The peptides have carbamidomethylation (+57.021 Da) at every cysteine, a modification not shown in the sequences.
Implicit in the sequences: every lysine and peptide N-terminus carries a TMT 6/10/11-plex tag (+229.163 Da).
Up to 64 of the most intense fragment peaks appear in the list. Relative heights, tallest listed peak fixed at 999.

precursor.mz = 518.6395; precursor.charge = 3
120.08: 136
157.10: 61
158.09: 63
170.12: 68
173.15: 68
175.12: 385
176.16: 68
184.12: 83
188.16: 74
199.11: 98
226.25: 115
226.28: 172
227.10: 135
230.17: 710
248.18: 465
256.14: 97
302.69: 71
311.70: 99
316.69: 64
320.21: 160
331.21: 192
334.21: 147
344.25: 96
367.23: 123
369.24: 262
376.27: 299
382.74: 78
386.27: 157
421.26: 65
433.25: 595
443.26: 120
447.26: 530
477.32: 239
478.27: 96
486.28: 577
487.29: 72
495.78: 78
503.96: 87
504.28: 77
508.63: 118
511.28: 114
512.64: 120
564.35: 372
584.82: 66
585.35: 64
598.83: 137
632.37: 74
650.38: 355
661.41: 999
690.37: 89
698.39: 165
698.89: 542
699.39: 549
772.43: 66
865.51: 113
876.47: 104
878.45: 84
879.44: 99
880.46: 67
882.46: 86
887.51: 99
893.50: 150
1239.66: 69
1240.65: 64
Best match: RPPSPEPSTK 99%
Theoretical neutral mass: 1552.8979 Da
Bonds covered: 7 of 9
Protein: Spectrin beta chain, non-erythrocytic 1 (SPTBN1, Q01082)
Taxon: Homo sapiens
Stretches of unproven order: P2-S4
Peak identities:
ion	m/z
cleaved tag	230.17
y(4)²⁺	331.21
b(4)²⁺	334.21
y(1)	376.27
b(5)²⁺	382.74
b(1)	386.27
b(6)²⁺	447.26
y(2)	477.32
b(7)²⁺	495.78
precursor-H2O³⁺	512.64
y(3)	564.35
y(9)²⁺	584.82
b(4)-NH3	650.38
y(4)	661.41
y(5)-H2O	772.43
a(6)	865.51
b(6)-NH3	876.47
y(6)	887.51
b(6)	893.50

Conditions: The specimen is from Homo sapiens. The study examines how the kinase MST4 drives osteosarcoma cell proliferation. SaOS-2 osteosarcoma cells overexpressing MST4 were compared with empty-vector control cells (three dish replicates each) by TMT-labelled quantitative proteomics, with follow-up PRM validation and siRNA knockdown of candidate proteins. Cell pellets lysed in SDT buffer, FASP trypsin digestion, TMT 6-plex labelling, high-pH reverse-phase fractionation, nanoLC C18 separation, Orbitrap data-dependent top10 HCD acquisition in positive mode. Sample conditions: strain: SaOS-2; material: osteosarcoma cells; tmt mix: MST4 overexpression and empty vector control, three replicates each. The digesting enzyme was trypsin. Spectra from Orbitrap Fusion, fragmentation method HCD.